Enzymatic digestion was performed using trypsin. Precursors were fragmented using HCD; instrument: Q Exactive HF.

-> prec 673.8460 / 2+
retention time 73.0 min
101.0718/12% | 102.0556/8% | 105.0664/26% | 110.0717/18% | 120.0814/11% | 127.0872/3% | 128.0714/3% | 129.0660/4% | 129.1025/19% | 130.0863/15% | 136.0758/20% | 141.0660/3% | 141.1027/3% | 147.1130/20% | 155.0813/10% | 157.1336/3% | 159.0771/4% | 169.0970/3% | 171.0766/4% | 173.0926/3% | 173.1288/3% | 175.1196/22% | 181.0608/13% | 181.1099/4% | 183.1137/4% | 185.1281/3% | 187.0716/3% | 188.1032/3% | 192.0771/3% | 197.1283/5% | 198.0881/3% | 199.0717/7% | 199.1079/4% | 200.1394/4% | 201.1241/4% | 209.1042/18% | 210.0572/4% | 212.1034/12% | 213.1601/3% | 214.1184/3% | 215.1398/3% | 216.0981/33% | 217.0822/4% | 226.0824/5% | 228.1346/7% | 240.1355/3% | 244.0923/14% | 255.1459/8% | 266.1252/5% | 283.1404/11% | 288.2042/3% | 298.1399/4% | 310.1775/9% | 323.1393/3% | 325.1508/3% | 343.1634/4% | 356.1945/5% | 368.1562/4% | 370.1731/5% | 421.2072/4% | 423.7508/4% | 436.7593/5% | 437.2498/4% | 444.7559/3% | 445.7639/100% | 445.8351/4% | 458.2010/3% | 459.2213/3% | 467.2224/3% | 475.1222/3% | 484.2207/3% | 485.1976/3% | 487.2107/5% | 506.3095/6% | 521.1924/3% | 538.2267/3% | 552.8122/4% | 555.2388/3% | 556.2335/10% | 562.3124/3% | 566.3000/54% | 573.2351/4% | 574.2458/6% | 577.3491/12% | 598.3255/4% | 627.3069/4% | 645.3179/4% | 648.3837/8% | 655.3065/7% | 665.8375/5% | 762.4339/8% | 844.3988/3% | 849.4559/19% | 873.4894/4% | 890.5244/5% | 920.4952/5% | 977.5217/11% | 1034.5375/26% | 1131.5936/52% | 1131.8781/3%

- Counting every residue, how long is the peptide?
  It has 14 residues.

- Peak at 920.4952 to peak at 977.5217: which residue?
  The peaks are 57.0265 apart, matching glycine (G) with residue mass 57.0215.

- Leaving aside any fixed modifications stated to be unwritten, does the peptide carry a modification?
  No, none.

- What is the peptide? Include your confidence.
  SQPGGASNAAAFIR - 99%

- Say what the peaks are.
  * 101.0718 = immonium Q
* 120.0814 = immonium F
* 175.1196 = y1
* 188.1032 = a2
* 198.0881 = b2-H2O
* 199.0717 = b2-NH3
* 212.1034 = internal PGG
* 214.1184 = internal AAA
* 216.0981 = b2
* 283.1404 = internal QPG
* 288.2042 = y2
* 370.1731 = b4
* 506.3095 = y4
* 566.3000 = y12 2+
* 577.3491 = y5
* 648.3837 = y6
* 762.4339 = y7
* 849.4559 = y8
* 920.4952 = y9
* 977.5217 = y10
* 1034.5375 = y11
* 1131.5936 = y12

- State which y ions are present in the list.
  y1, y2, y4, y5, y6, y7, y8, y9, y10, y11 and y12.

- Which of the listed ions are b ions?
  b2 and b4.

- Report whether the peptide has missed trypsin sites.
  It has none.

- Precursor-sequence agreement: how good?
  Calculated m/z: 673.8442; error: +2.7 ppm.